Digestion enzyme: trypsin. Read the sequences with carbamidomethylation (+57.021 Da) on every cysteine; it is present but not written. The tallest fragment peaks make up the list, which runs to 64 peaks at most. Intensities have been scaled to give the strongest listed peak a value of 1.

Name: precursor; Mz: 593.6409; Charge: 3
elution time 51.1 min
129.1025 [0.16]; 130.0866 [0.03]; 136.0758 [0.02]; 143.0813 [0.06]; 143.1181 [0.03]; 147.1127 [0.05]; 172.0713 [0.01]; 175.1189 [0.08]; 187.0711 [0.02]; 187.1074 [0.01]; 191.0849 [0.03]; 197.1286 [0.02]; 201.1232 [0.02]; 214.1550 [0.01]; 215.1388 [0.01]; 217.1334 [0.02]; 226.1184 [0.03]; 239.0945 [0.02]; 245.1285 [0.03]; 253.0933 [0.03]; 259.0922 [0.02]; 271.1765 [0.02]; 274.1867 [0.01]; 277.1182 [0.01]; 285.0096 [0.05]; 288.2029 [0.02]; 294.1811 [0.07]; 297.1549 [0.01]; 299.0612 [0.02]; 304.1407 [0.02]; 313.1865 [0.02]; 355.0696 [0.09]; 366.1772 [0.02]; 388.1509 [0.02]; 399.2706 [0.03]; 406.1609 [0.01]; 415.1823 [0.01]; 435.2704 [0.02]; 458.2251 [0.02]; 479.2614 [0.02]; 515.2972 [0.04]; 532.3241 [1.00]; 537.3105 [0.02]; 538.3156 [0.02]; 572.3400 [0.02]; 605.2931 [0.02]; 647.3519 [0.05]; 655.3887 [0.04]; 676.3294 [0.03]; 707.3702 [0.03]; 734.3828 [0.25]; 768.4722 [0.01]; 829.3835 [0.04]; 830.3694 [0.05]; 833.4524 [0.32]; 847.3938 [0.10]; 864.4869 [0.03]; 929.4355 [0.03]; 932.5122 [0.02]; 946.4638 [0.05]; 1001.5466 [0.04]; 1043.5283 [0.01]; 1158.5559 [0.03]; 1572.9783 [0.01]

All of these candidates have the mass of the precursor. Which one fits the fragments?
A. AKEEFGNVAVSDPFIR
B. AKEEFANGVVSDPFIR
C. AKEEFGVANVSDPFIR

Candidate B.

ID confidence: very strong
Interpreted peaks: 172.0713 -> int. NG; 175.1189 -> y1; 187.1074 -> int. VS; 217.1334 -> int. PF-CO; 245.1285 -> int. PF; 259.0922 -> int. EE; 271.1765 -> y2-NH3; 277.1182 -> int. EF; 288.2029 -> y2; 388.1509 -> int. EEF-H2O; 406.1609 -> int. EEF; 435.2704 -> y3; 458.2251 -> b4; 515.2972 -> y4-NH3; 532.3241 -> y4; 605.2931 -> b5; 647.3519 -> y5; 676.3294 -> b6; 734.3828 -> y6; 829.3835 -> b8-H2O; 830.3694 -> b8-NH3; 833.4524 -> y7; 847.3938 -> b8; 929.4355 -> b9-NH3; 932.5122 -> y8; 946.4638 -> b9